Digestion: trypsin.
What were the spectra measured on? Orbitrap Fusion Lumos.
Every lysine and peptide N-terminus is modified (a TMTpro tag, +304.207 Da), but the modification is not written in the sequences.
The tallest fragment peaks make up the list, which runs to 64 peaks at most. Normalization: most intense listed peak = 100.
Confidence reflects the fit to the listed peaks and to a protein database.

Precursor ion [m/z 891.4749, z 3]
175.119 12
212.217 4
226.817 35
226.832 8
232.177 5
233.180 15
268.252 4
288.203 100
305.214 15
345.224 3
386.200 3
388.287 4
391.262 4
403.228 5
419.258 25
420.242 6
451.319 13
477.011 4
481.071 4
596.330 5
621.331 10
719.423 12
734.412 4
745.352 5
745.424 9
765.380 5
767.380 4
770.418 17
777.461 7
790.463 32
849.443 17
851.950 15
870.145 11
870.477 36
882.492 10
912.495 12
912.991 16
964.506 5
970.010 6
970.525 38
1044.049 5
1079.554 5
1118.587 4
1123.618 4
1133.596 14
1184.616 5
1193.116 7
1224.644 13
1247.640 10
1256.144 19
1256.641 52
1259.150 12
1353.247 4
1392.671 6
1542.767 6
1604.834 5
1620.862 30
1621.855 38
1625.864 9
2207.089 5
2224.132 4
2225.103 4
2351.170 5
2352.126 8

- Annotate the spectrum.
  175.119 (y1) | 288.203 (y2) | 403.228 (y3) | 745.424 (y7) | 970.525 (y9) | 1133.596 (y10) | 912.495 (y13^2) | 970.010 (y14^2) | 419.258 (b1) | 621.331 (b2) | 734.412 (b3) | 849.443 (b4) | 770.418 (b7^2) | 851.950 (b8^2) | 964.506 (b10^2) | 1193.116 (b15^2) | 386.200 (y3-NH3) | 1118.587 (y16-H2O^2) | 391.262 (a1) | 790.463 (internal IDKE) | 305.214 (whole tag) | 912.991 (y13^2 isotope)

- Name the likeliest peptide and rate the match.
  NW[Oxidation]IDKEEYPQSAAIDLR
Certainty: fairly high

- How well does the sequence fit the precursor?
  From the calculated m/z, 891.4774, an error of -2.8 ppm follows.

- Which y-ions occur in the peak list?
  y1, y2, y3, y7, y9, y10, y13 and y14.

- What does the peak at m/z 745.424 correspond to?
  m/z 745.424 represents y7, namely the last 7 residues (SAAIDLR), charge 1+.